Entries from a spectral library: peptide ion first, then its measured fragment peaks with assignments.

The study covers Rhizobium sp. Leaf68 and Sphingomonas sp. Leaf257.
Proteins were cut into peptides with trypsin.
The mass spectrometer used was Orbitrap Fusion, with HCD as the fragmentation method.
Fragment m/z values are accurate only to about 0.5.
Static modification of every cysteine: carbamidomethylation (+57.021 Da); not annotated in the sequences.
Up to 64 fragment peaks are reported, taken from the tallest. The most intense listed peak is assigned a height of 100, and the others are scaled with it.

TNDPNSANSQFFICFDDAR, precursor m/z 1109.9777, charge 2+
175.1	15	y1
212.1	18	?
213.0	6	?
216.1	9	b2
229.1	4	y2-NH3
230.1	4	?
246.1	58	y2
247.2	5	?
281.1	8	?
299.1	18	?
313.1	4	b3-H2O
314.1	7	b3-NH3
327.1	6	?
331.2	22	b3
352.2	6	?
353.1	6	?
361.2	21	y3
362.1	7	y3 iso1
370.1	7	?
453.2	4	?
467.2	11	?
468.1	5	?
476.2	24	y4
477.2	5	y4 iso1
484.2	7	?
485.3	7	?
525.2	4	b5-NH3
542.2	5	b5
585.2	4	?
594.3	4	?
611.3	4	b6-H2O
623.3	31	y5
624.3	10	y5 iso1
629.3	9	b6
630.3	5	b6 iso1
664.3	4	?
665.3	7	?
682.2	11	b7-H2O
683.2	10	?
700.3	16	b7
701.3	6	b7 iso1
766.3	9	y6-NH3
779.3	4	?
783.3	100	y6
784.3	48	y6 iso1
785.3	8	?
797.4	7	b8-NH3
814.3	8	b8
896.4	34	y7
897.4	19	y7 iso1
898.3	6	?
928.2	5	?
936.3	12	?
937.0	20	?
945.2	42	y16 2+
945.9	9	?
985.6	4	?
994.6	5	?
1043.5	32	y8
1044.5	22	y8 iso1
1045.5	6	?
1190.6	5	y9
1191.6	4	y9 iso1
1520.7	4	?
Confidence: 0.99

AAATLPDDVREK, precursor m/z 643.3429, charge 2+
115.1	6	a2
120.1	15	?
143.1	17	b2
169.1	8	?
173.1	6	?
175.1	7	?
187.1	4	?
214.1	11	b3
226.1	8	?
244.1	6	?
256.1	4	?
263.1	4	?
268.2	9	?
269.2	5	?
270.2	4	?
282.2	4	?
287.1	4	a4
297.2	33	b4-H2O
298.2	6	?
315.2	22	b4
316.2	4	?
339.2	20	?
340.2	4	?
357.2	8	?
365.3	6	?
382.3	15	?
383.3	10	?
400.3	10	a5
403.2	4	?
410.3	21	b5-H2O
411.2	9	?
428.3	10	b5
429.9	34	y7 2+
430.6	5	?
437.3	4	?
486.5	10	y8 2+
531.3	28	y4
532.4	6	y4 iso1
537.3	5	?
563.4	4	?
572.5	10	y10 2+
634.6	10	parent-H2O 2+
635.5	5	?
646.3	8	y5
647.4	7	?
671.5	5	?
730.4	7	?
731.4	5	?
743.4	4	y6-H2O
744.4	5	y6-NH3
761.5	6	y6
830.4	6	?
831.4	7	?
832.3	4	?
840.5	5	y7-H2O
841.5	4	?
858.5	100	y7
859.5	73	?
860.5	9	?
946.4	5	?
954.5	4	y8-NH3
971.5	12	y8
972.5	9	y8 iso1
1072.5	7	y9
Confidence: 0.99

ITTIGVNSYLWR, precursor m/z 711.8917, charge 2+
120.1	7	?
131.1	5	?
142.1	8	?
169.1	8	?
175.1	13	y1
185.1	7	?
187.2	46	a2
197.1	24	b2-H2O
215.2	25	b2
225.1	4	?
227.1	7	?
242.2	7	?
252.2	9	?
253.1	5	?
254.1	8	?
270.2	6	?
272.2	6	?
273.1	4	?
280.2	21	?
298.2	65	b3-H2O
299.1	5	?
316.1	8	b3
326.2	5	?
341.1	4	?
344.2	5	y2-NH3
353.2	4	?
355.1	5	?
361.2	11	y2
365.3	6	?
372.2	4	?
373.2	5	?
374.2	8	?
383.3	5	?
401.3	5	a4
411.2	8	?
436.3	5	?
454.3	5	?
457.3	4	y3-NH3
474.3	10	y3
486.3	3	b5
546.3	12	?
547.3	4	?
554.4	4	y9 2+
596.0	15	y10-H2O 2+
628.5	3	?
637.4	18	y4
675.3	11	?
676.3	5	?
724.4	19	y5
725.4	4	y5 iso1
788.3	6	?
789.4	4	?
821.4	4	y6-NH3
838.5	49	y6
839.4	15	y6 iso1
919.4	5	y7-H2O
920.4	4	?
937.5	25	y7
938.5	8	y7 iso1
977.5	4	y8-NH3
994.6	100	y8
995.6	34	y8 iso1
1107.6	11	y9
1108.6	5	y9 iso1
Confidence: 0.99

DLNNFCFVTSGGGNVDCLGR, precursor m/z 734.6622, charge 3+
120.1	35	Imm-F
129.1	18	?
130.1	24	?
159.1	15	?
171.1	14	?
175.1	16	y1
185.0	14	?
201.1	53	a2
228.1	26	?
229.1	26	?
232.2	26	y2
311.1	41	?
329.2	23	?
424.3	30	?
476.2	17	?
485.3	14	?
487.3	16	y4-H2O
505.3	47	y4
507.8	16	?
510.1	23	?
543.1	15	?
546.6	18	y11 2+
558.4	20	?
559.2	19	?
564.7	17	?
570.4	21	?
585.4	17	?
587.4	16	?
594.2	59	?
604.2	28	b5
620.3	100	y5
621.3	29	y5 iso1
622.6	14	?
632.2	27	?
651.5	18	?
655.5	16	?
659.1	20	?
665.0	29	?
688.8	25	?
716.3	15	?
719.4	48	y6
726.5	58	?
727.5	22	?
730.3	16	?
742.4	16	b14 2+
764.6	51	?
765.5	34	?
797.6	21	?
798.4	16	?
820.5	15	?
828.5	14	?
829.6	22	?
830.5	18	?
833.4	25	y7
890.4	21	y8
891.4	16	?
894.4	16	b7-NH3
911.4	17	b7
925.6	14	?
947.3	33	y9
948.4	13	y9 iso1
1004.5	31	y10
1026.6	30	?
1091.6	17	y11
Confidence: 0.99

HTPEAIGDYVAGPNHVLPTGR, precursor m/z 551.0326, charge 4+
129.2	6	?
136.0	55	Imm-Y
147.1	14	?
157.1	9	y1-H2O
199.2	49	?
200.2	12	?
227.1	14	?
228.1	6	?
235.2	12	?
239.0	12	b2
263.1	7	?
325.3	7	b6 2+
342.2	7	?
374.2	7	?
390.3	15	y7 2+
413.2	7	y4-NH3
419.0	6	?
430.2	32	y4
433.3	7	?
445.3	8	?
460.2	6	?
465.2	9	b4
487.0	10	?
488.1	7	?
495.9	16	y9 2+
516.3	13	?
518.2	20	b5-H2O
519.3	8	b5-H2O iso1
524.5	57	y10 2+
536.3	33	b5
537.2	10	b5 iso1
542.4	6	b10 2+
543.4	30	y5
544.3	7	y5 iso1
560.0	100	y11 2+
560.8	11	?
568.4	30	?
569.3	14	?
574.3	12	?
575.3	7	?
576.3	8	?
583.2	7	?
609.5	32	y12 2+
629.4	6	?
631.3	8	b6-H2O
640.8	9	?
642.4	22	y6
643.4	6	y6 iso1
681.6	9	?
687.5	10	?
688.5	7	?
689.4	8	?
690.6	7	?
691.4	9	?
729.6	8	?
758.5	7	?
777.0	19	y15 2+
779.4	8	y7
821.4	27	b8
822.4	12	b8 iso1
873.5	32	?
874.5	40	?
875.5	16	?
984.5	10	b9
Confidence: 0.99